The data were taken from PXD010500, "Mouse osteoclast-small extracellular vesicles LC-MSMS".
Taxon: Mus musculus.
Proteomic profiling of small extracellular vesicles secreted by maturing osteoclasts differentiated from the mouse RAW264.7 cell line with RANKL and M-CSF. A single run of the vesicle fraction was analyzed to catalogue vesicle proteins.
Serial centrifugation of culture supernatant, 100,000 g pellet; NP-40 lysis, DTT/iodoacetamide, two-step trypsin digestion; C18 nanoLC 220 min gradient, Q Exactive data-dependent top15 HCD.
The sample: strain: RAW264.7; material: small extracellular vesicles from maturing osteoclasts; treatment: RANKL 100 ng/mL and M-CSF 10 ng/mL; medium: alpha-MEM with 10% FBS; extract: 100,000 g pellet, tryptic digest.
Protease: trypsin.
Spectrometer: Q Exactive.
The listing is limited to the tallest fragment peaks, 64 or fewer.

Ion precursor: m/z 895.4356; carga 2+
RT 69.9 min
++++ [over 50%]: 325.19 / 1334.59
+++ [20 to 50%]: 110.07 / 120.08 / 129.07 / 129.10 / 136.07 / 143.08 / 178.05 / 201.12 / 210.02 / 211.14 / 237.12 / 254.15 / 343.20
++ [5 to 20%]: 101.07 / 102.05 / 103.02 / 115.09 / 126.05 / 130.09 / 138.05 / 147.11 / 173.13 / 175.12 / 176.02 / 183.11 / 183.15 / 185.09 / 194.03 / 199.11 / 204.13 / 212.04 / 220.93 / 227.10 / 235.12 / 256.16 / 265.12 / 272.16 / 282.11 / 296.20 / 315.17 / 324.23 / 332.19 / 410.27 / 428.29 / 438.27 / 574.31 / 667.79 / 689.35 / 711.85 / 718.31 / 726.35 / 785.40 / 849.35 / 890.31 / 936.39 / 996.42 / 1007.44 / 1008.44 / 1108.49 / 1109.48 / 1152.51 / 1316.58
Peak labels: 101.07: imm Q, 102.05: imm E, 115.09: a2, 129.10: y1-H2O, 130.09: y1-NH3, 143.08: b2, 147.11: y1, 173.13: internal LS-CO, 183.11: internal LS-H2O, 183.15: internal LP-CO, 199.11: internal PE-CO, 201.12: internal LS, 204.13: y2, 211.14: internal LP, 227.10: internal PE, 254.15: internal ALS-H2O, 256.16: b3, 272.16: internal ALS, 315.17: y3-NH3, 325.19: b4-H2O, 332.19: y3, 343.20: b4, 438.27: b5-H2O, 574.31: y5, 667.79: y12^2+, 689.35: y6, 936.39: y8, 1007.44: y9, 1008.44: y9 M+1, 1108.49: y10, 1316.58: y12-H2O, 1334.59: y12
Peptide: AALSLPETASC[Carbamidomethyl]DEIQGK - very high, 99%
Modified residues: carbamidomethylation on C11
Chemical formula: C74H124N20O29S
Monoisotopic mass: 1788.8564 Da
Cleavages seen: 12 of 16
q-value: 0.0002
Species: Mus musculus
Residues whose order the peaks leave open: P6-E7, S10-C11, E13-I14